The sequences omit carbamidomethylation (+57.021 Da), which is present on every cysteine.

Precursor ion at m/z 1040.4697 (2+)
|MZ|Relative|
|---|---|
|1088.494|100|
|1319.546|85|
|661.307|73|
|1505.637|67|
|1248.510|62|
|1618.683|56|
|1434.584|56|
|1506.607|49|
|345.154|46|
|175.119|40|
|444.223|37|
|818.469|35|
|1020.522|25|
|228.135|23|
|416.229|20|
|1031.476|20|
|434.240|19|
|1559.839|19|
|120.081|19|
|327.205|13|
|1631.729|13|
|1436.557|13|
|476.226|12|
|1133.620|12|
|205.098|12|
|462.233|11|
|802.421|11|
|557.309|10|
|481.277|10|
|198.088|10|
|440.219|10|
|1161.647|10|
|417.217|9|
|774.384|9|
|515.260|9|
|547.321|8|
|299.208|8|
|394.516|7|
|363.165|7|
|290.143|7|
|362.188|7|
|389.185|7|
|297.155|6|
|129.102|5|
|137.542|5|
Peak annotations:
120.081: F immonium
175.119: y1
205.098: b2
290.143: y2
345.154: b4-H2O
363.165: b4
434.240: a5
444.223: b5-H2O
462.233: b5
476.226: y3
557.309: b6-H2O
661.307: y5
774.384: y6
1031.476: y8
1088.494: y9
1248.510: y10
1319.546: y11
1434.584: y12
1505.637: y13
1618.683: y14
Top candidate: FGGTVLAN(+0.98)ACGPCIGQWDR (prob. 99%)
Mods: deamidation on N8
Elemental formula: C89H134N26O28S2
Monoisotopic mass: 2078.9302 Da
Precursor mass error: -2.6 ppm
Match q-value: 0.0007
Neutral mass: 2078.925 Da
Order not shown by the fragments: F1-G2, G3-T4, P12-C13, G15-Q16

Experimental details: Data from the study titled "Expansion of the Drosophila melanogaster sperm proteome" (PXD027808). Species of origin: Drosophila melanogaster. Sample conditions: strain: w1118; material: sperm from seminal vesicles; time: 7 days old; medium: cornmeal medium. Digestion: trypsin. The instrument was Q Exactive.